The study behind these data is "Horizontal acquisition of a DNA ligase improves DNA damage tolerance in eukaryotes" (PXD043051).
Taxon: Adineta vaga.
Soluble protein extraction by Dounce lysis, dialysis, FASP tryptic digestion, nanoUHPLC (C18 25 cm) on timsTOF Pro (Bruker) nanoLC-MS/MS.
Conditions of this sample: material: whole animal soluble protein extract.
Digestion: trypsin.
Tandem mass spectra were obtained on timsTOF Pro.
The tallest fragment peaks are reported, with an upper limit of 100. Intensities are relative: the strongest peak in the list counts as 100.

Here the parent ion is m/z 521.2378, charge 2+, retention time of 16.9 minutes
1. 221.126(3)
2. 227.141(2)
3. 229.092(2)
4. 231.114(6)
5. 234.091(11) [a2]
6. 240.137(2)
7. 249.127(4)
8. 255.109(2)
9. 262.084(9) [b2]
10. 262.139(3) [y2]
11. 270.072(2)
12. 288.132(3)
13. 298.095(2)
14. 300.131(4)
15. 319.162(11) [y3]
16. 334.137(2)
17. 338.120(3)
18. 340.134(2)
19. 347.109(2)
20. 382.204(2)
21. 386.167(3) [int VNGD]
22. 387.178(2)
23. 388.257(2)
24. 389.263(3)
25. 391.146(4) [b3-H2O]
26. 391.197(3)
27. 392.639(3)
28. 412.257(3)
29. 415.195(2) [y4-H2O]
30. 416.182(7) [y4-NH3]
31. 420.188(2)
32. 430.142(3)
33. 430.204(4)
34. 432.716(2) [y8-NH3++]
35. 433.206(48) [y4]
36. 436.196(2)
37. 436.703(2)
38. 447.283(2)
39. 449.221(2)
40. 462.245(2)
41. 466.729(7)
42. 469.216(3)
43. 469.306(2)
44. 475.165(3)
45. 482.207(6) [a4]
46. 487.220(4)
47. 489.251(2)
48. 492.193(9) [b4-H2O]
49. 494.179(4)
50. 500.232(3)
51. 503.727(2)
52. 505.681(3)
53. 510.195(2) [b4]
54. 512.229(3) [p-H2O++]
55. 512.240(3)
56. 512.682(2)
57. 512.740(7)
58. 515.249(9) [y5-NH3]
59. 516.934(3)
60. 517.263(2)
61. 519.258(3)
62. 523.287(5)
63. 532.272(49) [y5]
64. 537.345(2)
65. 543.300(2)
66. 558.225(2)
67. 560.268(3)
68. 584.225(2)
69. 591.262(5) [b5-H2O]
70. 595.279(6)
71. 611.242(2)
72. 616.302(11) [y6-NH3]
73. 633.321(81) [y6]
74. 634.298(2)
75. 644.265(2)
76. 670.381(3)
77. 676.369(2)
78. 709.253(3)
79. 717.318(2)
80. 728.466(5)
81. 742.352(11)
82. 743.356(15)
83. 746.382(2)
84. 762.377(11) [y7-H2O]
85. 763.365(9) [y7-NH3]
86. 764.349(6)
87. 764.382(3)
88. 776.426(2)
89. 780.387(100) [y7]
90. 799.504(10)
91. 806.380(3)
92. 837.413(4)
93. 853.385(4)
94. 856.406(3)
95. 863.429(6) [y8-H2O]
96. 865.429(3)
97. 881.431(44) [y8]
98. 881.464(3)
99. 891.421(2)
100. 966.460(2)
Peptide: C(cam)TFTVNGDK
Confidence in the match: confident, 99%
Modified residues: carbamidomethylation on C1; Explained intensity: 64%; Cleavages seen: 7 of 8